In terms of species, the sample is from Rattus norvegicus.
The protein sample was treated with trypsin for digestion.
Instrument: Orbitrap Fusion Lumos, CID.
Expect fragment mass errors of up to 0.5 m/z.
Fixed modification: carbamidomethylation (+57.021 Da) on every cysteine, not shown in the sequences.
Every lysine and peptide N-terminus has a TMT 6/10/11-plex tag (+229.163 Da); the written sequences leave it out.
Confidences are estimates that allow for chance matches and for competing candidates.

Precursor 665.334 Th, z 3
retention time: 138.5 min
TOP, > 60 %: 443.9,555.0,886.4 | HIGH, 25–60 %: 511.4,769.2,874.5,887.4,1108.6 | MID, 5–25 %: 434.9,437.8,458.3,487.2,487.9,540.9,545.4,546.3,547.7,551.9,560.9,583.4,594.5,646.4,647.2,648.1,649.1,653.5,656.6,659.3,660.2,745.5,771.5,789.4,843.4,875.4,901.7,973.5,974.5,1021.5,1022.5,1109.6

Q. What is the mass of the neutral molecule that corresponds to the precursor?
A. Applying (m/z − 1.00728) × 3 yields 1992.980 Da.

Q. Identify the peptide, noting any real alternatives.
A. VSTEVEFSPEDSPSVR
Confidence: 99%

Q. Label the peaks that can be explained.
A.
434.9  y8-H2O 2+
437.8  b6 2+
443.9  y8 2+
458.3  y4
487.2  y9 2+
511.4  b7 2+
545.4  y5
546.3  y5 iso1
551.9  y10-H2O 2+
555.0  b8 2+
560.9  y10 2+
594.5  b9-H2O 2+
646.4  b4
745.5  b5
769.2  b12 2+
771.5  y7-H2O
789.4  y7
874.5  b6
875.4  b6 iso1
886.4  y8
887.4  y8 iso1
973.5  y9
974.5  y9 iso1
1021.5  b7
1022.5  b7 iso1
1108.6  b8
1109.6  b8 iso1